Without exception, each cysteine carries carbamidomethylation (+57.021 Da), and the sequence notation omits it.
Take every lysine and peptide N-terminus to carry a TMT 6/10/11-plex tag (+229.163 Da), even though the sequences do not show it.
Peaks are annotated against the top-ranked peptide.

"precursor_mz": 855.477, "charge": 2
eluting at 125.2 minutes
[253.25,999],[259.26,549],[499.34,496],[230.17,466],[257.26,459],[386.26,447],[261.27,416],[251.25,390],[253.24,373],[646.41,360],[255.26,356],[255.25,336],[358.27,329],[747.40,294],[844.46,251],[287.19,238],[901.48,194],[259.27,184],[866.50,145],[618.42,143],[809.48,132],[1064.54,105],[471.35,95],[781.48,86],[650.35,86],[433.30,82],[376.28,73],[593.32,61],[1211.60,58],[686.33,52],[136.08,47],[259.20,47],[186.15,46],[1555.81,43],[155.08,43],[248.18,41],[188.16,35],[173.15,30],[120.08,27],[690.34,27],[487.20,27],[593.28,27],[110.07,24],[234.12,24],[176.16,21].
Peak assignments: 376.28: y1 +K, 433.30: y2 +G, 593.32: y3 +C, 650.35: y4 +G, 747.40: y5 +P, 844.46: y6 +P, 901.48: y7 +G, 1064.54: y8 +Y, 1211.60: y9 +F, 287.19: b1 +G, 386.26: b2 +V, 499.34: b3 +L, 646.41: b4 +F, 809.48: b5 +Y, 866.50: b6 +G, 259.20: a1, 358.27: a2, 471.35: a3, 618.42: a4, 781.48: a5, 155.08: int. GP, 120.08: Imm-F, 136.08: Imm-Y, 230.17: tag ion
Rank 1: GVLFYGPPGCGK (confident, 99%)
Modifications: only the fixed ones | Share of listed intensity explained: 49% | From protein: Transitional endoplasmic reticulum ATPase (MGAL_10B073396, A0A8B6DJV9) | Position in protein: 454-465 | Measured neutral mass: 1708.939 Da | Residues whose order the peaks leave open: none

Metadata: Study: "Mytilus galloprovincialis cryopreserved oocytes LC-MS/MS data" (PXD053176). The material is from Mytilus galloprovincialis. Experimental condition: material: oocytes; multiplexed conditions: seawater control, DMSO 1.5 M, ethylene glycol 1.5 M, each cryoprotectant with flash freezing or monitored slow freezing; fraction: 7. Digestion enzyme: trypsin. The spectra were recorded on LTQ Orbitrap Elite.